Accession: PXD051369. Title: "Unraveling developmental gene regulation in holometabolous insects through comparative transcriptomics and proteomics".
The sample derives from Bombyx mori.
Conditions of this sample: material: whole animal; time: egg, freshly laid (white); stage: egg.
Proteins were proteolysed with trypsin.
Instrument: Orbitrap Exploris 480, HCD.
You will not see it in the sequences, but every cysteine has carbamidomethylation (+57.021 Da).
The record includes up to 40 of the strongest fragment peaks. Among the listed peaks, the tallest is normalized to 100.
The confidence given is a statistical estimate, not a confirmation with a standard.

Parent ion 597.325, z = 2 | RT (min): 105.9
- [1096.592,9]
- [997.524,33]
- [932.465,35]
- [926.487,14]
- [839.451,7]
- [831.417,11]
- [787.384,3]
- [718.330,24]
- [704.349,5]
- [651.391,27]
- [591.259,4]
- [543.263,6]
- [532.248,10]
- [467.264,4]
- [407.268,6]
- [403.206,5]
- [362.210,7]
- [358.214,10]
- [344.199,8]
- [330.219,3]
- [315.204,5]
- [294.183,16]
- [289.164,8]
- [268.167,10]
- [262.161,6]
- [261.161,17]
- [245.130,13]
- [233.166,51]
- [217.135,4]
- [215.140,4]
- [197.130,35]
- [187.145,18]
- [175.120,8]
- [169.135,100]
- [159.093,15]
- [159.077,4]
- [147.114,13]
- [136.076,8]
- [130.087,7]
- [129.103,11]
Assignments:
* 169.135 = a2
* 233.166 = internal FI-CO
* 197.130 = b2
* 997.524 = y9
* 651.391 = y5
* 261.161 = internal FI
* 294.183 = y2
* 926.487 = y8
* 147.114 = y1
* 245.130 = internal PF
* 129.103 = y1-H2O
* 358.214 = internal PFI
* 268.167 = b3
* 1096.592 = y10
* 130.087 = y1-NH3
* 839.451 = y7
* 407.268 = y3
* 543.263 = b6
* 217.135 = internal PF-CO
* 159.077 = internal AS
* 787.384 = b8
Ranking: {"PVASGMPFIFK": "99%"}
Mods: none; Chemical formula: C58H88N12O13S; Monoisotopic mass: 1192.6315 Da; Matched intensity: 68%; Bond coverage: 8 of 10; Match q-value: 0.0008; Measured neutral mass: 1192.635 Da; Specificity: one end was not made by the enzyme; Order taken from the database: G5-M6, P7-F8